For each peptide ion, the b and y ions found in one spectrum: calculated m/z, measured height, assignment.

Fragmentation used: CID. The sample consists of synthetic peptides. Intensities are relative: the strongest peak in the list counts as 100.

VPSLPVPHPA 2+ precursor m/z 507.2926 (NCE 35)
1. 617.341 (100) [y6+]
2. 457.758 (72) [y9++]
3. 397.245 (36) [b4+]
4. 817.457 (21) [y8+]
5. 827.477 (19) [b8+]
6. 421.219 (18) [y4+]
7. 309.174 (16) [y6++]
8. 187.108 (10) [y2+]
9. 462.769 (9) [b9++]
10. 197.128 (7) [b2+]
11. 284.160 (6) [b3+]
12. 593.366 (6) [b6+]
13. 730.425 (6) [y7+]
14. 414.242 (3) [b8++]
15. 494.297 (2) [b5+]
16. 520.288 (2) [y5+]
17. 914.509 (2) [y9+]
18. 324.167 (1) [y3+]

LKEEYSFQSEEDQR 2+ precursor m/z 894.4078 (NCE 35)
1. 1125.481 (100) [y9+]
2. 1485.638 (84) [b12+]
3. 763.322 (70) [y6+]
4. 303.178 (56) [y2+]
5. 1288.544 (55) [y10+]
6. 1038.449 (50) [y8+]
7. 1546.629 (50) [y12+]
8. 1417.587 (29) [y11+]
9. 1025.494 (28) [b8+]
10. 837.866 (27) [y13++]
11. 547.247 (16) [y4+]
12. 663.335 (15) [b5+]
13. 676.290 (15) [y5+]
14. 1241.568 (13) [b10+]
15. 750.367 (12) [b6+]
16. 1370.611 (10) [b11+]
17. 371.229 (9) [b3+]
18. 1112.526 (9) [b9+]
19. 418.204 (7) [y3+]
20. 500.271 (6) [b4+]
21. 1613.697 (4) [b13+]
22. 897.435 (2) [b7+]

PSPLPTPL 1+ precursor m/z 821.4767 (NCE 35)
1. 637.392 (100) [y6+]
2. 427.255 (72) [y4+]
3. 593.329 (39) [b6+]
4. 395.229 (19) [b4+]
5. 690.382 (9) [b7+]
6. 724.424 (8) [y7+]
7. 492.282 (4) [b5+]
8. 229.155 (3) [y2+]
9. 282.145 (2) [b3+]
10. 540.339 (2) [y5+]
11. 330.202 (1) [y3+]

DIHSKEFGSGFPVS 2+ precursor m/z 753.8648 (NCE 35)
1. 701.344 (100) [b13++]
2. 1205.559 (72) [b11+]
3. 302.171 (27) [y3+]
4. 639.809 (27) [y12++]
5. 696.351 (27) [y13++]
6. 651.809 (16) [b12++]
7. 857.415 (14) [b7+]
8. 603.283 (12) [b11++]
9. 710.347 (12) [b6+]
10. 1141.552 (12) [y11+]
11. 650.314 (11) [y7+]
12. 1001.469 (9) [b9+]
13. 914.437 (8) [b8+]
14. 366.177 (7) [b3+]
15. 593.293 (7) [y6+]
16. 581.304 (6) [b5+]
17. 1054.520 (6) [y10+]
18. 797.383 (5) [y8+]
19. 1058.490 (5) [b10+]
20. 453.209 (4) [b4+]
21. 926.425 (4) [y9+]
22. 449.239 (3) [y4+]
23. 506.261 (3) [y5+]
24. 527.764 (3) [y10++]
25. 501.238 (2) [b9++]
26. 529.749 (2) [b10++]
27. 571.280 (2) [y11++]
28. 457.722 (1) [b8++]
29. 1278.611 (1) [y12+]

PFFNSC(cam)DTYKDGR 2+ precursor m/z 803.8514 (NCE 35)
1. 681.791 (100) [y11++]
2. 1375.562 (77) [b11+]
3. 739.373 (60) [y6+]
4. 755.325 (46) [y12++]
5. 1101.463 (44) [y9+]
6. 1215.506 (41) [y10+]
7. 868.329 (35) [b7+]
8. 1014.431 (29) [y8+]
9. 1362.574 (25) [y11+]
10. 232.140 (23) [y2+]
11. 347.167 (18) [y3+]
12. 854.400 (18) [y7+]
13. 638.326 (14) [y5+]
14. 475.262 (13) [y4+]
15. 1260.535 (13) [b10+]
16. 245.128 (11) [b2+]
17. 506.240 (10) [b4+]
18. 1132.440 (9) [b9+]
19. 392.197 (8) [b3+]
20. 608.257 (8) [y10++]
21. 551.235 (6) [y9++]
22. 593.272 (6) [b5+]
23. 507.719 (4) [y8++]
24. 688.285 (3) [b11++]
25. 753.302 (3) [b6+]
26. 969.377 (3) [b8+]
27. 1432.584 (2) [b12+]
28. 1509.643 (2) [y12+]